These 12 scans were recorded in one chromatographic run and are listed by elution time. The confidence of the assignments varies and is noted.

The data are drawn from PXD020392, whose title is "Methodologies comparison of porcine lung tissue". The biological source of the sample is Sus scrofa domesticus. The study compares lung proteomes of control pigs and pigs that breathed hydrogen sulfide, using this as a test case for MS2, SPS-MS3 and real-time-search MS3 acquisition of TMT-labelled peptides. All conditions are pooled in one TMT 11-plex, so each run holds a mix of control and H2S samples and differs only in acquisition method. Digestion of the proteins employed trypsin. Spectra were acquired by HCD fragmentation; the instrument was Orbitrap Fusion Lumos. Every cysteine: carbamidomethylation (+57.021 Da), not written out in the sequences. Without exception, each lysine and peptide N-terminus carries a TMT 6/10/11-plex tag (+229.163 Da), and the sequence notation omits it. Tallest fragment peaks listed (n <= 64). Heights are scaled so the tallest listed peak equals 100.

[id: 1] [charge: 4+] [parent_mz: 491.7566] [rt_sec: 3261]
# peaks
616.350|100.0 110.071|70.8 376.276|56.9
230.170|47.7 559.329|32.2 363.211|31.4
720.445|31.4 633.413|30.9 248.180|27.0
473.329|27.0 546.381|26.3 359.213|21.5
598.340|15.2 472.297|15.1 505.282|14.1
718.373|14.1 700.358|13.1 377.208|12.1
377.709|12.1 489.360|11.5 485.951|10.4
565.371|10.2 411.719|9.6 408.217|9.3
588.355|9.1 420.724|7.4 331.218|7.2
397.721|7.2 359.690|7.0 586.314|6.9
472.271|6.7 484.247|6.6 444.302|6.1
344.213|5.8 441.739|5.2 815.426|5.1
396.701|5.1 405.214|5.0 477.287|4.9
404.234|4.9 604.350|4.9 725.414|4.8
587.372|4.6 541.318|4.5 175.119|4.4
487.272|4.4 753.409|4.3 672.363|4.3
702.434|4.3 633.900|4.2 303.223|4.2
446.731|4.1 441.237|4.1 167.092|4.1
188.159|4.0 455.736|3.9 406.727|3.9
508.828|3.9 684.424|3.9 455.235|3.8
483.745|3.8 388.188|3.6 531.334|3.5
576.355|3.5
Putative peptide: SSTVSEELSPPTHHAR
Probability: 70%
Explained peaks: Imm-H (110.071), y1 (175.119), intact tag (230.170), y6²⁺ (359.690), b2 (404.234), y7²⁺ (408.217), a3 (477.287), b3-H2O (487.272), b3 (505.282), a4 (576.355), b4 (604.350), y6-H2O (700.358), y6 (718.373), y7 (815.426)

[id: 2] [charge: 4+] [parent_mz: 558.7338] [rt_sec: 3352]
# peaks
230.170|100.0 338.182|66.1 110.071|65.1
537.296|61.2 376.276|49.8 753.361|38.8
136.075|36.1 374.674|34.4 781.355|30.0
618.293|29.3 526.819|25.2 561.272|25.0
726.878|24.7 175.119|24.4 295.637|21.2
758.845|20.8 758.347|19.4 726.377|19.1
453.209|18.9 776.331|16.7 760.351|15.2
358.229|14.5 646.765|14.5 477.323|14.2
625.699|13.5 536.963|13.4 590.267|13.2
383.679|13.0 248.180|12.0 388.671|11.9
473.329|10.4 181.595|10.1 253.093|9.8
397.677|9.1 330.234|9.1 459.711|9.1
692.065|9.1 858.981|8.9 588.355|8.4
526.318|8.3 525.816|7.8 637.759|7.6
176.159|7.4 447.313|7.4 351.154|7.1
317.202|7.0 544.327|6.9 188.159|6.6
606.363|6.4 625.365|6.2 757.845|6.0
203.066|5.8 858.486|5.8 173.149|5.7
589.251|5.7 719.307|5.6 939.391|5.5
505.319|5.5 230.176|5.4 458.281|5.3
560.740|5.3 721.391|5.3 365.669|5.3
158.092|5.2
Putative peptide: SEDGYHSDGDYGEHDYR as its M+1 isotope
Probability: 99%
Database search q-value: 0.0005
Explained peaks: Imm-H (110.071), Imm-Y (136.075), y1-NH3 (158.092), y1 (175.119), intact tag (230.170), y4²⁺ (295.637), b1 (317.202), y2 (338.182), y5-H2O²⁺ (351.154), y6²⁺ (388.671), y3 (453.209), b6²⁺ (459.711), b8²⁺ (560.740), b3 (561.272), b9²⁺ (589.251), y4 (590.267), b4 (618.293), b10-H2O²⁺ (637.759), b10²⁺ (646.765), y5 (719.307), a5 (753.361), y6 (776.331), b5 (781.355), y7 (939.391)

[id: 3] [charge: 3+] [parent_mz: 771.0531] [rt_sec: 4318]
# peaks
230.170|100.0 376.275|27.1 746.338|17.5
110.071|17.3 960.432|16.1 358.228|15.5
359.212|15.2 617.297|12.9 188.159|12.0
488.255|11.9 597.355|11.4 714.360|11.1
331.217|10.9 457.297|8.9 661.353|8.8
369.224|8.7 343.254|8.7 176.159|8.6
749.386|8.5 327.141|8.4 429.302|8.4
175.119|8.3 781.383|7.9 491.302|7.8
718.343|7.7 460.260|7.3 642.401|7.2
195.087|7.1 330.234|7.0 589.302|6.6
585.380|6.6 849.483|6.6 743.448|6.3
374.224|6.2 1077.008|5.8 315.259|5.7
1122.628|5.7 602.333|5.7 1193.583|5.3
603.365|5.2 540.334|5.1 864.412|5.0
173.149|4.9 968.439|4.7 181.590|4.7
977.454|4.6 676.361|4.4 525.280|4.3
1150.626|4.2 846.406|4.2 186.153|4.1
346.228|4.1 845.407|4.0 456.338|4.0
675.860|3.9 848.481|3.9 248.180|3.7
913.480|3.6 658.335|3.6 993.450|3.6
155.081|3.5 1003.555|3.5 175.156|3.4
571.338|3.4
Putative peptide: EEEEVDKEDEEDK as its M+1 isotope
Probability: 99%
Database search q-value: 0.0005
Source protein: Calreticulin (CALR, P28491)
Explained peaks: intact tag (230.170), a1 (331.217), b1 (359.212), y1 (376.275), a2 (460.260), b2 (488.255), y2 (491.302), a3 (589.302), y3-H2O (602.333), b3 (617.297), y7²⁺ (675.860), y7²⁺ isotope (676.361), a4 (718.343), b4 (746.338), y4 (749.386), b9²⁺ (781.383), b5 (845.407), y5-H2O (846.406), y5 (864.412), b6 (960.432), y6 (993.450)

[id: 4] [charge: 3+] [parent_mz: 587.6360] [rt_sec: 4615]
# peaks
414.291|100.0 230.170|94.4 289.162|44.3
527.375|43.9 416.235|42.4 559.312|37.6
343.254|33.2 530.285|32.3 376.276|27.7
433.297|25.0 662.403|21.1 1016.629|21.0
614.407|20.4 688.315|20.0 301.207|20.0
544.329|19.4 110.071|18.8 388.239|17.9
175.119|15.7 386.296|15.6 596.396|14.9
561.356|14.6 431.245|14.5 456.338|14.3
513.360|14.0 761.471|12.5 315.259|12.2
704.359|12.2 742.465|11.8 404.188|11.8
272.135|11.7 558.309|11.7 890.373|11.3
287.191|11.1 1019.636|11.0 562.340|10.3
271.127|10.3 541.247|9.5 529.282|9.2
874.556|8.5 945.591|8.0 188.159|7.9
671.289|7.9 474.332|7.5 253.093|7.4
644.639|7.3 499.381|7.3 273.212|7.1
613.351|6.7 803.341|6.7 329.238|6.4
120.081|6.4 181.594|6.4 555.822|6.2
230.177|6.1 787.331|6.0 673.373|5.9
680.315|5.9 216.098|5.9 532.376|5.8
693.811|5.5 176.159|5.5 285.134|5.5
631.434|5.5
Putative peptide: LAISQQSDFHDNR as its M+1 isotope
Probability: 99%
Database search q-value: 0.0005
Explained peaks: Imm-H (110.071), Imm-F (120.081), y1 (175.119), int(SQ) (216.098), intact tag (230.170), int(HD) (253.093), y4²⁺ (271.127), y2-NH3 (272.135), int(FH) (285.134), y2 (289.162), a1 (315.259), b1 (343.254), a2 (386.296), y3 (404.188), b2 (414.291), a3 (499.381), b3 (527.375), y4 (541.247), b4-H2O (596.396), b4 (614.407), y5-NH3 (671.289), y5 (688.315), b5 (742.465), y6 (803.341), y7 (890.373)

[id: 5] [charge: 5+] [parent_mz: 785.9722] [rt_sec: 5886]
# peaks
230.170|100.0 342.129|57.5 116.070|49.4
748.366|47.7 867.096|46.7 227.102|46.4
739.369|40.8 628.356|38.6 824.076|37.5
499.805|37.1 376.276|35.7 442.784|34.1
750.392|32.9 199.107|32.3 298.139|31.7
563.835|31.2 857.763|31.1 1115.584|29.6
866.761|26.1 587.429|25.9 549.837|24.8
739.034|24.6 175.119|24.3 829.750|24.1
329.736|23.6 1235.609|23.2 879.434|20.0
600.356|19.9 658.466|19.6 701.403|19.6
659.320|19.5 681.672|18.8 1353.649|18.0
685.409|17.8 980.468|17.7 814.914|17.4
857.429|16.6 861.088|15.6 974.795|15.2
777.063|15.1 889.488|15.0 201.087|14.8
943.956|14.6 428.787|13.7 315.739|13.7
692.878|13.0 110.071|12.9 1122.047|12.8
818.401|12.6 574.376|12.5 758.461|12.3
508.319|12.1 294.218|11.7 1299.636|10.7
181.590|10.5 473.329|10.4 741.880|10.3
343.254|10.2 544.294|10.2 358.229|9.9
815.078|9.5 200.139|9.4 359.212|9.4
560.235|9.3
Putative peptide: KAPENQEEDEEERAELNQPEDPEAAESSAGAP as its M+1 isotope
Probability: 99%
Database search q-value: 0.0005
Explained peaks: y1 (116.070), intact tag (230.170), b1²⁺ (294.218), int(APE) (298.139), b2²⁺ (329.736), int(PED) (342.129), b4²⁺ (442.784), b5²⁺ (499.805), b6²⁺ (563.835), b1 (587.429), b7²⁺ (628.356), b2 (658.466), b13³⁺ (681.672), b8²⁺ (692.878), b9-NH3²⁺ (741.880), b15³⁺ (748.366), b9²⁺ (750.392), b10²⁺ (814.914), b17³⁺ (824.076), b18³⁺ (866.761), b18³⁺ isotope (867.096), b11²⁺ (879.434), b12²⁺ (943.956), b21³⁺ (980.468), b15²⁺ (1122.047), b17²⁺ (1235.609), b18²⁺ (1299.636)

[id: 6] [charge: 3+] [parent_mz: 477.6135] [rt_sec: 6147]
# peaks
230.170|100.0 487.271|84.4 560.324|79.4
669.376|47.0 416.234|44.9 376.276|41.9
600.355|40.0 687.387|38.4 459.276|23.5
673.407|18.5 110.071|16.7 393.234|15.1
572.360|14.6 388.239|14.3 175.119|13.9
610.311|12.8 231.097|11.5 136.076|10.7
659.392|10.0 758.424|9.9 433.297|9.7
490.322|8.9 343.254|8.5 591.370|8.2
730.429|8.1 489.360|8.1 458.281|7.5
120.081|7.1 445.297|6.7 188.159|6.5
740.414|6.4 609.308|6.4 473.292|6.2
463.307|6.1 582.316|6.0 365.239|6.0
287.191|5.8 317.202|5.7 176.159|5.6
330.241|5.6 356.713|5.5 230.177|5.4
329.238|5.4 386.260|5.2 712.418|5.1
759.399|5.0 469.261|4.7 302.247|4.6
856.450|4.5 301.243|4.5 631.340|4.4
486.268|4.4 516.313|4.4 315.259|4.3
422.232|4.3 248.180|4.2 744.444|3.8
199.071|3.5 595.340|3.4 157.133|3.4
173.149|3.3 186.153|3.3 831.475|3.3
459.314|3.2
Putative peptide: GEALSALD(-h2o)SK
Probability: 70%
Lower-ranked matches: GEALSALDS(-h2o)K (confidence 15%)
Source protein: Vesicle-trafficking protein SEC22b (SEC22B, A0A0B8RSA5)
Explained peaks, taking the likeliest candidate: intact tag (230.170), b1 (287.191), y1 (376.276), a2 (388.239), b2 (416.234), y2-H2O (445.297), a3 (459.276), y2 (463.307), b3-H2O (469.261), b3 (487.271), y3 (560.324), a4 (572.360), b4 (600.355), a5 (659.392), b5-H2O (669.376), y4 (673.407), b5 (687.387), a6 (730.429), b6-H2O (740.414), y5 (744.444), b6 (758.424), y6 (831.475)

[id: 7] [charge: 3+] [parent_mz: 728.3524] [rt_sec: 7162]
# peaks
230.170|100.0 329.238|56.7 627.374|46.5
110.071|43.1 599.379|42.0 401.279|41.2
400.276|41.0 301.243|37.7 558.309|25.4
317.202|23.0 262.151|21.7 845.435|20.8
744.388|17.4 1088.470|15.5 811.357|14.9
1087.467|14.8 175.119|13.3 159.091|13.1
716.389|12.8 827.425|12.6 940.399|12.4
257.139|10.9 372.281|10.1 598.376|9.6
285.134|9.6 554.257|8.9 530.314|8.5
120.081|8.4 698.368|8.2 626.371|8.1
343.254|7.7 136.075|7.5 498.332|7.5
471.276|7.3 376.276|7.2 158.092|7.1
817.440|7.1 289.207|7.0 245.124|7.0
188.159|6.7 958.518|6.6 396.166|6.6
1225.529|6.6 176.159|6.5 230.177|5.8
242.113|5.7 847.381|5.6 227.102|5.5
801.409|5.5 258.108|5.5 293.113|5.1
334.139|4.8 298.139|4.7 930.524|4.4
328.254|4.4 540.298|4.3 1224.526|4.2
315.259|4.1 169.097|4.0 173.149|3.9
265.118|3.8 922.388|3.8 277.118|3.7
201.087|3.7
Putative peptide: SPGSWTIHFEGAEYESR as its M+1 isotope
Probability: 99%
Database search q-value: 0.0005
Explained peaks: Imm-H (110.071), Imm-F (120.081), Imm-Y (136.075), y1-NH3 (158.092), Imm-W (159.091), y1 (175.119), intact tag (230.170), int(PGS) (242.113), y2-NH3 (245.124), int(EGA) (258.108), y2 (262.151), a1 (289.207), b1 (317.202), int(FEG) (334.139), b3 (471.276), a4 (530.314), b4-H2O (540.298), y4 (554.257), b4 (558.309), a5 (716.389), b5 (744.388), y7 (811.357), a6 (817.440), b6-H2O (827.425), b6 (845.435), y14-H2O²⁺ (847.381), y8-H2O (922.388), a7 (930.524), y8 (940.399), b7 (958.518), y9 (1087.467), y9 isotope (1088.470), y10 (1224.526), y10 isotope (1225.529)

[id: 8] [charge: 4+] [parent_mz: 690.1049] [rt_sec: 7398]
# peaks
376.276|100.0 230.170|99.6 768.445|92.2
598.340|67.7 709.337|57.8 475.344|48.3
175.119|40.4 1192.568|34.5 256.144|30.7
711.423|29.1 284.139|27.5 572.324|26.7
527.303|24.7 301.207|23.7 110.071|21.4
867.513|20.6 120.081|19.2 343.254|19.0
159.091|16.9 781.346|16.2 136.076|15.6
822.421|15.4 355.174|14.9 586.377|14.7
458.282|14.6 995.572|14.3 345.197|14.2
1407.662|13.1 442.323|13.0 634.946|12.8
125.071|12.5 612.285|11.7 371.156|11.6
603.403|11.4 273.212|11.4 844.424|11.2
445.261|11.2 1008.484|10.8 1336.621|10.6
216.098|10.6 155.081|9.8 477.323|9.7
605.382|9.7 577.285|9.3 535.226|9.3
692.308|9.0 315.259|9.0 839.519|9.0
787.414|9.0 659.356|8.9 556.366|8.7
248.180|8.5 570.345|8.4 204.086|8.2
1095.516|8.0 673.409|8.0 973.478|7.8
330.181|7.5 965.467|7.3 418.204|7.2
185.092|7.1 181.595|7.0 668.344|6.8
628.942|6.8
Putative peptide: APEALGVQAPWAGSPSGELPGHQDR as its M+1 isotope
Probability: 99%
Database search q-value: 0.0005
Source protein: Myosin phosphatase Rho-interacting protein (MPRIP, A0A8D2A1B4)
Explained peaks: Imm-H (110.071), int(PG) (155.081), Imm-W (159.091), y1 (175.119), int(SP) (185.092), int(AGS) (216.098), intact tag (230.170), int(PW-CO) (256.144), a1 (273.212), int(PW) (284.139), b1 (301.207), y6²⁺ (355.174), int(PSGE) (371.156), y3 (418.204), b3 (527.303), int(PGHQD) (535.226), a4 (570.345), b4 (598.340), y5 (612.285), y6-NH3 (692.308), y6 (709.337), b5 (711.423), b6 (768.445), y7 (822.421), a7 (839.519), b7 (867.513), b8 (995.572), y9 (1008.484), y10 (1095.516), y11 (1192.568), y13 (1336.621), y14 (1407.662)

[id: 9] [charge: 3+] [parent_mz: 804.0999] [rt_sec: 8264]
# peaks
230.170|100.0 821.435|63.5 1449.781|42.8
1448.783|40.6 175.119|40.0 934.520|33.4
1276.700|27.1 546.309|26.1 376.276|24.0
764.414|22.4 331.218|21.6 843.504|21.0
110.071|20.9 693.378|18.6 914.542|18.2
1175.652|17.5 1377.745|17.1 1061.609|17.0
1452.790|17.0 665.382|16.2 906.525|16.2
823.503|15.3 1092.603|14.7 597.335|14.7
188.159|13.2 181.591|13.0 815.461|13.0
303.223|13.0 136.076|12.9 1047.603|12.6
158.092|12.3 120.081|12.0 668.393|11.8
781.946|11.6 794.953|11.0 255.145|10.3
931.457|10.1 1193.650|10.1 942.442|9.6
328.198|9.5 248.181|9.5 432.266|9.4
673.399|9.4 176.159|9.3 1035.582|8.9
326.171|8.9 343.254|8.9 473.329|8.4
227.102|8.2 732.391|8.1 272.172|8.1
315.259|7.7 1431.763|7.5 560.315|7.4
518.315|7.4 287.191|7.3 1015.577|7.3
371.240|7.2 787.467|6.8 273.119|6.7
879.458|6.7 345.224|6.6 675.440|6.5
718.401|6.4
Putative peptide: LM(ox)QNFLSHTGPDLIPEVPR as its M+1 isotope
Probability: 99%
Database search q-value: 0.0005
Source protein: G protein-coupled receptor kinase (GRK6, A0A287AM21)
Explained peaks: Imm-H (110.071), Imm-F (120.081), y1-NH3 (158.092), y1 (175.119), intact tag (230.170), y2-NH3 (255.145), y2 (272.172), a1 (315.259), int(PDL) (326.171), b1 (343.254), y3 (371.240), y5 (597.335), b4-CH4SO (668.393), b4 (732.391), b5-CH4SO (815.461), y7 (823.503), b5 (879.458), b7-CH4SO (1015.577), y9 (1035.582), y10 (1092.603), y11 (1193.650)

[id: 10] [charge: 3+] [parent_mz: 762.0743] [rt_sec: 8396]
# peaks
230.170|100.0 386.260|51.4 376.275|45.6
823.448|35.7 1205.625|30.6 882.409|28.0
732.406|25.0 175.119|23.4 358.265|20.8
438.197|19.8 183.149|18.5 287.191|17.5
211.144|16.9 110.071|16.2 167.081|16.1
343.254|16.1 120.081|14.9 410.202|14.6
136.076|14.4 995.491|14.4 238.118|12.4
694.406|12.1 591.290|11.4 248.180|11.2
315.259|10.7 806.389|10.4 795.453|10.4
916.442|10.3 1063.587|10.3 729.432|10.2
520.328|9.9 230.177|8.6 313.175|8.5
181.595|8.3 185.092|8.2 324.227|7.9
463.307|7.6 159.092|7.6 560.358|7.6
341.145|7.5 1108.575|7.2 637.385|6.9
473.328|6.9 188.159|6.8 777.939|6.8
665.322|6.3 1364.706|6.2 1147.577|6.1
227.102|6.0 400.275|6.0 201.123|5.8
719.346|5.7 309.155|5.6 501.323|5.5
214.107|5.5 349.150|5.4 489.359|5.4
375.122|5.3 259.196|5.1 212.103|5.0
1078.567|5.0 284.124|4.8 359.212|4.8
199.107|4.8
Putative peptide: GVPPGGEPSAPLIYQGIMDR as its M+1 isotope
Probability: 99%
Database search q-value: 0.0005
Explained peaks: Imm-Y (136.076), y1 (175.119), int(PGG) (212.103), intact tag (230.170), a1 (259.196), int(GEP) (284.124), b1 (287.191), int(PPGG) (309.155), int(PLI) (324.227), int(PGGE) (341.145), int(YQG) (349.150), a2 (358.265), b2 (386.260), int(PPGGE) (438.197), y5 (591.290), b5 (637.385), b6 (694.406), y6 (719.346), a7 (795.453), b7 (823.448), y7 (882.409), y8 (995.491), b10 (1078.567), y9 (1108.575), y10 (1205.625)

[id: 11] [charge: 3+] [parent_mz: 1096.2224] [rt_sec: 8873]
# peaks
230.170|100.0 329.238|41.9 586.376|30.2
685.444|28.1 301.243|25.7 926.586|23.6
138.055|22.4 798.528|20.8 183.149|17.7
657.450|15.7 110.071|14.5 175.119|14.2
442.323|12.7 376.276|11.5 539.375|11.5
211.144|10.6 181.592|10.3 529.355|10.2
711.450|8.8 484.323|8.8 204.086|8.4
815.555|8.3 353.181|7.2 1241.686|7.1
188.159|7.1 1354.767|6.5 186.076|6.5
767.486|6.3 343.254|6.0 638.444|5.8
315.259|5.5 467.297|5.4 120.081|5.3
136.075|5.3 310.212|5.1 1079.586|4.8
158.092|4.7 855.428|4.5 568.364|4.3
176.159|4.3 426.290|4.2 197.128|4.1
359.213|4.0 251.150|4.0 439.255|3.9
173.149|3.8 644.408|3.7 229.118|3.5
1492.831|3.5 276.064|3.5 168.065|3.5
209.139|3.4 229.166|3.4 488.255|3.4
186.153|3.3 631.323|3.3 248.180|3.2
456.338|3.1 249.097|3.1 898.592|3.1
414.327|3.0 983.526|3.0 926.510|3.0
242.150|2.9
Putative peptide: VPIVENSECDMQYHLGLSTGDNIPIVR as its M+1 isotope
Probability: 90%
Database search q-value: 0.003
Explained peaks: Imm-H (110.071), Imm-Y (136.075), y1-NH3 (158.092), y1 (175.119), intact tag (230.170), a1 (301.243), int(PIV) (310.212), b1 (329.238), b2 (426.290), int(PIVE) (439.255), y4-NH3 (467.297), y4 (484.323), b3 (539.375), b4 (638.444), y6 (711.450), b5 (767.486), b8-H2O (1079.586), y12 (1241.686), y13 (1354.767)

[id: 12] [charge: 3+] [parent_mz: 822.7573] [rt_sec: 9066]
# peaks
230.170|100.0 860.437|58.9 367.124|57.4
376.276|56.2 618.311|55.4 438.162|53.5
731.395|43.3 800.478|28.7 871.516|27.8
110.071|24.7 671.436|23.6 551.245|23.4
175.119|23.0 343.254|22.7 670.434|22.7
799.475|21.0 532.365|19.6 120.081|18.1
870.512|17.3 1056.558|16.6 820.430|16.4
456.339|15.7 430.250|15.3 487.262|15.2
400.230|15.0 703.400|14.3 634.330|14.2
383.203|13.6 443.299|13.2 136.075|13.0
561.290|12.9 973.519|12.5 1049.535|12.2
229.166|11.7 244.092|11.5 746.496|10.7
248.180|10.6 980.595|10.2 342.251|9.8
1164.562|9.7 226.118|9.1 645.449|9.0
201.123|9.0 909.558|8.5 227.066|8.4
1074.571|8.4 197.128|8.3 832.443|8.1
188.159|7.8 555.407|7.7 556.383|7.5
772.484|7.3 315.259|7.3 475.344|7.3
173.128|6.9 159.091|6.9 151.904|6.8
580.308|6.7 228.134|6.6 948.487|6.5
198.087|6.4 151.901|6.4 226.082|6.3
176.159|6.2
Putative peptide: AEMGIELTVQDTQSVFSPQR as its M+1 isotope
Probability: 99%
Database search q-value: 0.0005
Explained peaks: Imm-F (120.081), y1 (175.119), intact tag (230.170), y3-NH3 (383.203), y3 (400.230), b2 (430.250), y4 (487.262), b3 (561.290), b4 (618.311), y5 (634.330), a5 (703.400), b5 (731.395), y7 (820.430), a6 (832.443), b6 (860.437), y8 (948.487), b7 (973.519), y9 (1049.535), b8-H2O (1056.558), b8 (1074.571), y10 (1164.562)